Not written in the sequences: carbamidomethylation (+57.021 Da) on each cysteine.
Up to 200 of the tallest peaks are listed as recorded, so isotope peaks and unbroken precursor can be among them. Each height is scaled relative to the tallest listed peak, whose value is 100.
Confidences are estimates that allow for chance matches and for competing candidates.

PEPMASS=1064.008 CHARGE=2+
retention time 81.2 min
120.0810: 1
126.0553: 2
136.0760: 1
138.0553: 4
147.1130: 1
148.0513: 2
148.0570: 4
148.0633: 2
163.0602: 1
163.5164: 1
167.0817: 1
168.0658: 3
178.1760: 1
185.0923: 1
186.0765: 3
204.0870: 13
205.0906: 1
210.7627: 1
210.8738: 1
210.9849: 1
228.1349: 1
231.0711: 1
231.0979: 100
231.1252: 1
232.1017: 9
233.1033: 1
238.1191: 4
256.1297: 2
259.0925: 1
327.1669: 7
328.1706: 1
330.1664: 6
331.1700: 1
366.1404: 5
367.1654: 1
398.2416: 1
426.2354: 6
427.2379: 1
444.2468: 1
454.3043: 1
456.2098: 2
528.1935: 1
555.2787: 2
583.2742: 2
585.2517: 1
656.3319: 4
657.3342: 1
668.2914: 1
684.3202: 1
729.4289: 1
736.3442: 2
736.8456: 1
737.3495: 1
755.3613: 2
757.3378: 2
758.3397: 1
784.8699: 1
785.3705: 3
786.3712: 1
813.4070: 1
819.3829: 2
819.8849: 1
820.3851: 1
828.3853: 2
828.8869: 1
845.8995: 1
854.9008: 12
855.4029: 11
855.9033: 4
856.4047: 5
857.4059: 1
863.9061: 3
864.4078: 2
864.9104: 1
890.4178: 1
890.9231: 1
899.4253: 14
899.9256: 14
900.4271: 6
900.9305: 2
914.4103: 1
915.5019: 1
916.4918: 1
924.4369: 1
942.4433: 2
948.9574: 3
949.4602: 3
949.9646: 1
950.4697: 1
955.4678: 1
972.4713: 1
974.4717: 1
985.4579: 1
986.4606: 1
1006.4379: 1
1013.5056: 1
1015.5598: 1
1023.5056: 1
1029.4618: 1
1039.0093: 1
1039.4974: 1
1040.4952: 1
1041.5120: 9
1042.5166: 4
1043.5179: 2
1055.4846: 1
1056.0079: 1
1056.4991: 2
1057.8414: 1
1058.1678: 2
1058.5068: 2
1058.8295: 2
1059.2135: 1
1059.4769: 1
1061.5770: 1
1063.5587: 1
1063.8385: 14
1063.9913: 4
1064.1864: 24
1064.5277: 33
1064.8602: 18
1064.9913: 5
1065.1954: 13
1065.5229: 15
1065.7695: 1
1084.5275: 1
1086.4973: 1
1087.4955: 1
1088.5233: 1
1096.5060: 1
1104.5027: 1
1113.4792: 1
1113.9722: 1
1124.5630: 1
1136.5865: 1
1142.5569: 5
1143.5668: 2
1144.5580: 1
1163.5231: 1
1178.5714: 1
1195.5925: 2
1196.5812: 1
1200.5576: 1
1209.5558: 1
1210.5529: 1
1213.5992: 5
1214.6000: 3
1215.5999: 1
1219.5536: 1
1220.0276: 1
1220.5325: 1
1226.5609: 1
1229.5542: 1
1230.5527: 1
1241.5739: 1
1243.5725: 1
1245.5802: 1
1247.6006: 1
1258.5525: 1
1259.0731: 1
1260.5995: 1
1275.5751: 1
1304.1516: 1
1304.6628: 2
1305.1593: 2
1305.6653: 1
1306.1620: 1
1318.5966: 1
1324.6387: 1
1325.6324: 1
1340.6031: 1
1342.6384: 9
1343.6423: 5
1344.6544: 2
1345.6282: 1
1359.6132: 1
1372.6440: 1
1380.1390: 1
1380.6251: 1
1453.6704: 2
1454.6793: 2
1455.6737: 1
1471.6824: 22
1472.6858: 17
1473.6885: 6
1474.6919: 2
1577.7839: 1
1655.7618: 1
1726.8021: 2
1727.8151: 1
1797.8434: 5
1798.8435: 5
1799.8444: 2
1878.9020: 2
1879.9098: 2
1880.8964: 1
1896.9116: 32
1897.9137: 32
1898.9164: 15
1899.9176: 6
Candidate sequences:
- LGLGIDEDEVTAEEPSAAVPD | 90%
Mods: none
Formula: C90H143N21O38
Calculated monoisotopic mass: 2125.9903 Da
Share of listed intensity explained: 51%
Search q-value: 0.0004
Order taken from the database: L1-I5, D6-D8, P15-S16, P20-D21
Peak identities: 231.0979 is y2 | 330.1664 is y3 | 656.3319 is y7 | 785.3705 is y8 | 914.4103 is y9 | 985.4579 is y10 | 1086.4973 is y11 | 454.3043 is b5 | 813.4070 is b8 | 942.4433 is b9 | 1041.5120 is b10 | 1142.5569 is b11 | 1213.5992 is b12 | 1342.6384 is b13 | 1471.6824 is b14 | 1655.7618 is b16 | 1726.8021 is b17 | 1797.8434 is b18 | 1896.9116 is b19 | 924.4369 is b9-H2O | 1023.5056 is b10-H2O | 1195.5925 is b12-H2O | 1324.6387 is b13-H2O | 1453.6704 is b14-H2O | 1878.9020 is b19-H2O | 1055.4846 is parent-NH3++ | 167.0817 is int. PS-H2O | 185.0923 is int. PS | 228.1349 is int. GLG | 238.1191 is int. PSA-H2O | 256.1297 is int. PSA | 259.0925 is int. EE | 327.1669 is int. PSAA | 426.2354 is int. PSAAV | 232.1017 is y2 13C | 233.1033 is y2 13C2 | 328.1706 is int. PSAA 13C | 331.1700 is y3 13C | 427.2379 is int. PSAAV 13C | 657.3342 is y7 13C | 786.3712 is y8 13C | 986.4606 is y10 13C | 1042.5166 is b10 13C | 1043.5179 is b10 13C2 | 1087.4955 is y11 13C | 1143.5668 is b11 13C | 1214.6000 is b12 13C | 1215.5999 is b12 13C2 | 1325.6324 is b13-H2O 13C | 1343.6423 is b13 13C | 1344.6544 is b13 13C2 | 1454.6793 is b14-H2O 13C | 1455.6737 is b14-H2O 13C2 | 1472.6858 is b14 13C | 1473.6885 is b14 13C2 | 1474.6919 is b14 13C3 | 1727.8151 is b17 13C | 1798.8435 is b18 13C | 1799.8444 is b18 13C2 | 1879.9098 is b19-H2O 13C | 1897.9137 is b19 13C | 1898.9164 is b19 13C2 | 1899.9176 is b19 13C3

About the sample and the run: Conditions of this sample: organism: Mus musculus; material: brain; treatment: sialidase. Proteolytic enzyme: trypsin. Setup: Orbitrap Fusion Lumos, HCD.